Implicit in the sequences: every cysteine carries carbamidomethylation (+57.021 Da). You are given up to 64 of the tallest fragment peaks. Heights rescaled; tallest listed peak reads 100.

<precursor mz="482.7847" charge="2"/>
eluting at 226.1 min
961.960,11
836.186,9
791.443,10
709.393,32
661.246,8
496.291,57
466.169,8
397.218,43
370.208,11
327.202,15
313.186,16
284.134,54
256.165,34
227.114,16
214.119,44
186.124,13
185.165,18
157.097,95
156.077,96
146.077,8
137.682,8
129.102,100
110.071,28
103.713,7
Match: (+43.01)-LVNVVLGAH
Confidence: 99%
Modified residues: carbamylation on the N-terminus | Molecular formula: C43H73N13O12 | Monoisotopic mass: 963.5502 Da | Mass error: +4.8 ppm | Matched intensity: 88% | Bonds covered: 8 of 8 | From protein: Myeloblastin (PRTN3, P24158) | Position in protein: 80-88
Matched peaks:
961.960,11 ?
836.186,9 ?
791.443,10 y8-NH3
709.393,32 y7
661.246,8 ?
496.291,57 y5
466.169,8 ?
397.218,43 y4
370.208,11 b3
327.202,15 ?
313.186,16 VNV internal
284.134,54 y3
256.165,34 b2
227.114,16 y2
214.119,44 VN internal
186.124,13 VN-CO internal
185.165,18 ?
157.097,95 b1
156.077,96 y1
146.077,8 ?
137.682,8 ?
129.102,100 a1
110.071,28 imm H
103.713,7 ?

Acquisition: organism=Homo sapiens. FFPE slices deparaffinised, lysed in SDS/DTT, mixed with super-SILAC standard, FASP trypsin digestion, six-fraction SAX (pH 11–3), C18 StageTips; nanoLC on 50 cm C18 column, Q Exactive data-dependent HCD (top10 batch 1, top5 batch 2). Fragmentation method: HCD.